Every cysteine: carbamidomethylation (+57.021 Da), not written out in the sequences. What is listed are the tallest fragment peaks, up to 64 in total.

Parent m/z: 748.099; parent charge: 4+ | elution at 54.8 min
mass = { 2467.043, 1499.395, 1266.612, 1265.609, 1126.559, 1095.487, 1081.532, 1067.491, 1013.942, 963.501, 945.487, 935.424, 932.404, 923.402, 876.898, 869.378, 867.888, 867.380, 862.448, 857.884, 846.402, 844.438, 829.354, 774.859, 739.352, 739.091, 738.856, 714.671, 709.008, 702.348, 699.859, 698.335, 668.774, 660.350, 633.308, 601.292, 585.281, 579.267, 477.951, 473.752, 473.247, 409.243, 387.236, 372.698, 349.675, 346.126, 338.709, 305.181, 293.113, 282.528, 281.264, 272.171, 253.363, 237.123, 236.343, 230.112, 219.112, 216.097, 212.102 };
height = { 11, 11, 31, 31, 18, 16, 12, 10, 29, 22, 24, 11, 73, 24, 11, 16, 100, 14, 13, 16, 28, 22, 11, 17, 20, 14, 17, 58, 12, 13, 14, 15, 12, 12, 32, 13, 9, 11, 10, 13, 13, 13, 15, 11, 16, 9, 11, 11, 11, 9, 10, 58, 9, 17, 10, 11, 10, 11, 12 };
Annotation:
- 305.181: y3 +SAK
- 702.348: y6 +FSY
- 846.402: y8 +SG
- 774.859: y15^2
- 867.888: y17^2 +GE
- 932.404: y18^2 +E
- 1013.942: y19^2 +Y
- 660.350: b6
- 862.448: b8 +TT
- 963.501: b9 +T
- 1126.559: b10 +Y
- 923.402: y18-18^2
- 372.698: b7-17^2
- 844.438: b8-18
- 945.487: b9-18
- 473.247: b9-18^2
- 473.752: b9-18^2+i
Peptide candidates: {"KTEISTTTTYEGESRPSSGMSGFSYSAK": "very likely, 90%"}
Matched intensity: 40%; Backbone bonds with an ion: 9 of 27; Observed mass: 2988.367 Da

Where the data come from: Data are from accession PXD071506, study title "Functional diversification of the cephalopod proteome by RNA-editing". The study covers Homo sapiens and Doryteuthis pealeii. Cleaved with trypsin. Fragmentation was carried out by HCD, with Orbitrap Exploris 480 as the instrument.